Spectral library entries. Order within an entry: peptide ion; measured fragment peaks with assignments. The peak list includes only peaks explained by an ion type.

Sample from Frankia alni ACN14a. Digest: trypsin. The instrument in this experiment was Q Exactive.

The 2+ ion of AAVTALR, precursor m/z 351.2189
72.082(0.96) = imm. V
86.097(0.69) = imm. L/I
112.087(0.03) = imm. R-NH3
115.087(0.69) = a2
143.082(0.51) = b2
143.118(0.15) = AV-CO internal
155.081(0.03) = TA-H2O internal
157.109(0.01) = y1-H2O
157.134(0.03) = AL-CO internal
158.092(0.06) = y1-NH3
171.113(0.07) = AV internal
173.093(0.06) = TA internal
173.129(0.10) = VT-CO internal
175.119(0.42) = y1
183.113(0.06) = VT-H2O internal
185.129(0.03) = AL internal
201.124(0.13) = VT internal
242.149(0.06) = b3
254.150(0.04) = AVT-H2O internal
271.177(0.12) = y2-NH3
272.161(0.02) = AVT internal
280.182(0.01) = y5^2
286.176(0.01) = TAL internal
288.203(0.14) = y2
306.696(0.06) = y6-H2O^2
307.187(0.10) = y6-NH3^2
342.212(0.04) = parent-H2O^2
359.240(0.31) = y3
442.276(0.02) = y4-H2O
443.261(0.03) = y4-NH3
460.288(1.00) = y4
541.345(0.04) = y5-H2O
559.357(0.60) = y5
630.394(0.08) = y6
Confidence in the match: confident, 99%

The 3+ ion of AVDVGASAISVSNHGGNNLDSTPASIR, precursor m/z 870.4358
187.108(0.25) = SV internal
215.103(0.12) = VD internal
228.134(0.05) = NL internal
256.129(0.02) = PAS internal
272.124(0.12) = DVG internal
272.162(0.03) = y5^2
286.140(1.00) = b3
288.203(0.04) = y2
315.166(0.03) = VGAS internal
343.161(0.19) = NLD internal
357.214(0.17) = a4
375.236(0.05) = y3
385.211(0.07) = b4
442.228(0.06) = b5
485.271(0.03) = a6
513.266(0.06) = b6
526.304(0.05) = y5-NH3
543.326(0.35) = y5
582.287(0.07) = b7-H2O
600.295(0.04) = b7
644.374(0.07) = y6
653.325(0.05) = b8-H2O
671.339(0.04) = b8
719.854(0.11) = y14^2
731.405(0.42) = y7
759.860(0.02) = b17-H2O^2
776.875(0.05) = y15^2
811.882(0.05) = y16-NH3^2
820.393(0.20) = y16^2
846.433(0.23) = y8
861.419(0.03) = y17-NH3^2
904.450(0.04) = y18-H2O^2
904.930(0.12) = y18-NH3^2
913.444(0.46) = y18^2
959.518(0.07) = y9
960.983(0.03) = y19-H2O^2
961.480(0.09) = y19-NH3^2
969.987(0.28) = y19^2
996.995(0.06) = y20-NH3^2
1005.505(0.25) = y20^2
1040.011(0.05) = y21-H2O^2
1040.511(0.12) = y21-NH3^2
1049.020(0.39) = y21^2
1073.564(0.08) = y10
1075.539(0.03) = y22-H2O^2
1084.539(0.18) = y22^2
1104.054(0.09) = y23-H2O^2
1104.544(0.22) = y23-NH3^2
1113.054(0.72) = y23^2
1154.080(0.04) = y24-NH3^2
1162.593(0.11) = y24^2
1187.596(0.05) = y11
1211.103(0.04) = y25-H2O^2
1211.589(0.06) = y25-NH3^2
1220.104(0.21) = y25^2
1244.629(0.12) = y12
1284.613(0.03) = y13-NH3
1301.646(0.40) = y13
1438.700(0.15) = y14
1552.755(0.07) = y15
1639.779(0.19) = y16
1738.848(0.03) = y17
1825.891(0.10) = y18
Confidence in the match: confident, 99%

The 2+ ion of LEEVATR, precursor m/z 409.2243
72.082(0.11) = imm. V
74.061(0.07) = imm. T
84.045(0.04) = imm. E-H2O
86.097(1.00) = imm. L/I
102.056(0.10) = imm. E
112.087(0.06) = imm. R-NH3
143.118(0.05) = VA-CO internal
145.097(0.03) = AT-CO internal
158.093(0.06) = y1-NH3
171.113(0.03) = VA internal
173.092(0.02) = AT internal
175.119(0.27) = y1
215.139(0.69) = a2
223.639(0.01) = y4^2
243.134(0.33) = b2
259.092(0.01) = EE internal
259.140(0.04) = y2-NH3
276.166(0.05) = y2
330.177(0.04) = y3-NH3
347.204(0.20) = y3
372.177(0.04) = b3
400.714(0.01) = parent-NH3^2
446.273(0.22) = y4
557.304(0.07) = y5-H2O
575.315(0.56) = y5
704.356(0.08) = y6
Confidence in the match: confident, 99%

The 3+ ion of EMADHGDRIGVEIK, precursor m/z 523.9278
110.072(0.64) = imm. H
112.087(0.33) = imm. R-NH3
129.102(1.00) = y1-H2O
130.086(0.61) = y1-NH3
147.113(0.91) = y1
233.095(0.51) = a2
260.197(0.61) = y2
493.781(0.28) = y9^2
517.924(0.53) = parent-H2O^3
518.260(0.57) = parent-NH3^3
532.730(0.36) = b10-H2O^2
562.315(0.52) = y10^2
582.271(0.30) = b11-H2O^2
619.828(0.18) = y11^2
646.786(0.83) = b12-H2O^2
655.350(0.43) = y12^2
720.863(0.12) = y13^2
785.389(0.17) = parent^2
Confidence in the match: confident, 99%

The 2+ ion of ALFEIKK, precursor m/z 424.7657
84.045(0.04) = imm. E-H2O
84.081(0.08) = imm. K-NH3
86.097(0.84) = imm. L/I
102.055(0.01) = imm. E
120.081(0.63) = imm. F
129.103(0.36) = y1-H2O
130.086(0.05) = y1-NH3
147.113(0.10) = y1
157.134(1.00) = a2
185.129(0.25) = b2
257.197(0.03) = y2-H2O
275.208(0.15) = y2
332.705(0.12) = y5^2
388.293(0.12) = y3
390.201(0.07) = LFE internal
461.243(0.03) = b4
499.323(0.04) = y4-H2O
517.335(0.11) = y4
664.405(0.24) = y5
Confidence in the match: confident, 99%

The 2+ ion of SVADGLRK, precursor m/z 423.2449
72.081(0.06) = imm. V
84.081(0.01) = imm. K-NH3
86.097(0.03) = imm. L/I
112.088(0.02) = imm. R-NH3
143.118(0.02) = VA-CO internal
159.113(1.00) = a2
171.113(0.02) = VA internal
187.072(0.01) = AD internal
187.108(0.32) = b2
237.163(0.02) = y4^2
258.145(0.02) = b3
294.677(0.02) = y5^2
321.191(0.02) = y6-H2O^2
330.195(0.13) = y6^2
379.728(0.03) = y7^2
473.320(0.18) = y4
588.346(0.08) = y5
641.374(0.02) = y6-H2O
659.384(0.26) = y6
Confidence in the match: confident, 98%